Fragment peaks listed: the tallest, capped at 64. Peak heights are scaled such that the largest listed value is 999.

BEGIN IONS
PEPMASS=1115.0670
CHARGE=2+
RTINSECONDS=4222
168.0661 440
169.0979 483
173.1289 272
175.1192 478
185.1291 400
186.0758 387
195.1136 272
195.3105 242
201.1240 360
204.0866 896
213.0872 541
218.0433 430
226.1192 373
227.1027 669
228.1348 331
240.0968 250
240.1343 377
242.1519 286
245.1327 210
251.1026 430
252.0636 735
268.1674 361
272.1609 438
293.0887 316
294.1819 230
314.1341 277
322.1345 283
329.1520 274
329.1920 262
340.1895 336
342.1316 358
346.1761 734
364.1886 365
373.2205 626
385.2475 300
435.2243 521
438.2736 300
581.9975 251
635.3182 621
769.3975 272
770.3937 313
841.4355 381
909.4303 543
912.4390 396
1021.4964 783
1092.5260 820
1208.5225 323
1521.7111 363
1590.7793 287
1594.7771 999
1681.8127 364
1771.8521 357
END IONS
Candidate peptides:
1. YSLAISPDEVEALAMIMTFK, probability 0.90
Bond coverage: 9 of 19; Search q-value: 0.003; Protein: Glutamate dehydrogenase (L7WUX4); Location: 133-152; Neutral mass: 2228.119 Da
Labelled peaks:
ion	m/z
y14	1594.78
b3-H2O	346.18
b4	435.22
int. SLA	272.16
b2	251.10
y7	841.44
b3	364.19
y15	1681.81
int. PDE	342.13
y6	770.39
int. SLAI	385.25
b15	1590.78
y2	294.18

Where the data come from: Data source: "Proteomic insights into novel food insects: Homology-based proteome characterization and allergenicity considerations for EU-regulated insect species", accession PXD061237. Conditions of this sample: material: dried whole insect powder. Protease for the digest: trypsin. What were the spectra measured on? Q Exactive HF.